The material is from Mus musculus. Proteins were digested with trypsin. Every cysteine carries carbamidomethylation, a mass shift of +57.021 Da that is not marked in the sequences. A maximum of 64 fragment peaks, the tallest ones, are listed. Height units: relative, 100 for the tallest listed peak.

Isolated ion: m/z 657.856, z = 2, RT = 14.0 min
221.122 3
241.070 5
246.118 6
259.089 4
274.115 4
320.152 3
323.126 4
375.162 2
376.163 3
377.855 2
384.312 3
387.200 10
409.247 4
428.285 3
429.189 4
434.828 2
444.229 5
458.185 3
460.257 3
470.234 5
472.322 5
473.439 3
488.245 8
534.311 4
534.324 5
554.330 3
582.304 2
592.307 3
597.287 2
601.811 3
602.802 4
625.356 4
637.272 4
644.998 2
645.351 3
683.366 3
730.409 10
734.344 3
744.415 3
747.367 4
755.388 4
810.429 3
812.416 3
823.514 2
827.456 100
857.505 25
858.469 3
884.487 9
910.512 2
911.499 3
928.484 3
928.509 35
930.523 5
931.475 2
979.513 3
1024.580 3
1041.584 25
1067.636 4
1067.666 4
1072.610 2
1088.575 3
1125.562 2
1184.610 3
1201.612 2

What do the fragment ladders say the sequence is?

With a charge of 2+, the precursor at m/z 657.856 amounts to 1313.697 Da as a neutral molecule.

y series, read from the C-terminus, starting from water plus a proton (19.018):
y? 472.322: +453.304 = residues not identified by this step
y? 730.409: +258.087 = a gap consistent with E + E
y? 827.456: +97.047 = P
y? 928.509: +101.053 = T
y? 1041.584: +113.075 = L/I
y? 1201.612: +160.028 = C(+57.02)
From the last y ion to the whole peptide (MH+): 113.09 = L/I

Beginning at a proton (1.007), read the b ions from the N-terminus:
b2 274.115: +273.108 = maybe C(+57.02) + L/I, or S + W; order not shown
b3 387.200: +113.085 = L/I
b4 488.245: +101.045 = T

These steps get as far as LCLTP[gap 258.087][gap 453.304], leaving the gaps open. I and L are not distinguished.

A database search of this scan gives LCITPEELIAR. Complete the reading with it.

258.087 Da is EE, whose residues add up to 258.085.
453.304 Da is LIAR, whose residues add up to 453.306.
Peptide mass: 1313.701 Da (calculated).

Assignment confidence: 0.99
Labelled peaks: {"472.322": "y4", "730.409": "y6", "827.456": "y7", "928.509": "y8", "1041.584": "y9", "1201.612": "y10", "274.115": "b2", "387.200": "b3", "488.245": "b4", "810.429": "y7-NH3", "910.512": "y8-H2O", "911.499": "y8-NH3", "1024.580": "y9-NH3", "1184.610": "y10-NH3", "592.307": "y10-H2O(2+)", "470.234": "b4-H2O", "460.257": "a4", "259.089": "internal-EE"}